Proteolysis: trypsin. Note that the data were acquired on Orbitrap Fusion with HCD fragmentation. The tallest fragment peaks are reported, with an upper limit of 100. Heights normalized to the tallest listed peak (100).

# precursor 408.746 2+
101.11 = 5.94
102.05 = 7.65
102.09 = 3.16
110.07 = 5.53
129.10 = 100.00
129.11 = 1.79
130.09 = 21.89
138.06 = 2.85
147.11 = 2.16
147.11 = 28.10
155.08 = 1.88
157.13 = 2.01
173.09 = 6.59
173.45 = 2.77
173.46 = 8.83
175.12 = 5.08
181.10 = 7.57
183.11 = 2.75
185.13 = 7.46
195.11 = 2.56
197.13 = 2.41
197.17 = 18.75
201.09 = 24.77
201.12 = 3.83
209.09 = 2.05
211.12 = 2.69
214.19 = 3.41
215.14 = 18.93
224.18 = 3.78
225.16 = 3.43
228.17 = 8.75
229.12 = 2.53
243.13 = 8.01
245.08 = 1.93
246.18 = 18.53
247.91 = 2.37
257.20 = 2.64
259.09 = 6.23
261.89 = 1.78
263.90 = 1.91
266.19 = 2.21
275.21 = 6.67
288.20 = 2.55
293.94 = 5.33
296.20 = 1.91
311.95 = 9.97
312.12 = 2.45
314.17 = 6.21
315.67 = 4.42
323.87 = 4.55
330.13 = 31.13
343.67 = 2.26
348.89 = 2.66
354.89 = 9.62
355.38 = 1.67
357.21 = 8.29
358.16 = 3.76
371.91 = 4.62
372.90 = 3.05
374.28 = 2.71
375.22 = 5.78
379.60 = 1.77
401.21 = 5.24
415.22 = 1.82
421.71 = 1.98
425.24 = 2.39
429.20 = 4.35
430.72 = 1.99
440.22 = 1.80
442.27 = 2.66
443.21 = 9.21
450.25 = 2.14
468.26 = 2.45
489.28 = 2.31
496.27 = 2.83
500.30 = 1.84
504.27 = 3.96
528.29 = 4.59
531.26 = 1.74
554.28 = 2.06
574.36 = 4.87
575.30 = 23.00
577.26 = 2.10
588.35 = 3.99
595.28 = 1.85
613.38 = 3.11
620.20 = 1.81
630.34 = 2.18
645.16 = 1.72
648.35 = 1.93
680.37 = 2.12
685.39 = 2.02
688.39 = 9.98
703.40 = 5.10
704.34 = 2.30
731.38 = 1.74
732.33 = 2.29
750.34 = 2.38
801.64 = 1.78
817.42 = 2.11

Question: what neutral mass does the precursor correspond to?
That works out to 815.477 Da: (m/z − 1.00728) × 2.

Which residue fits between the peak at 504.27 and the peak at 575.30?
The gap equals 71.03 and corresponds to alanine (A), which has a residue mass of 71.04.

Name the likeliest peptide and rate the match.
KIAEEVK
Reliability: 99%
Not ruled out: none close

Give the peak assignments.
129.10: y1-H2O, 330.13: int AEE, 147.11: y1, 575.30: y5, 130.09: y1-NH3, 246.18: y2, 688.39: y6, 443.21: int IAEE, 228.17: y2-H2O, 357.21: y3-H2O, 102.05: Imm-E, 314.17: int IAE, 101.11: a1, 375.22: y3, 429.20: int AEEV, 504.27: y4, 224.18: b2-H2O, 358.16: int EEV, 225.16: b2-NH3, 214.19: a2, 442.27: b4, 312.12: int AEE-H2O, 425.24: b4-NH3, 554.28: b5-NH3, 296.20: b3-NH3

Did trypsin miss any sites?
After K1; 1 in total.

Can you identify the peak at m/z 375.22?
The ion observed at m/z 375.22 is y3. It represents the last 3 residues (EVK), charge 1+.

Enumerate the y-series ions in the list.
y1, y2, y3, y4, y5 and y6.

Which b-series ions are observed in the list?
b4.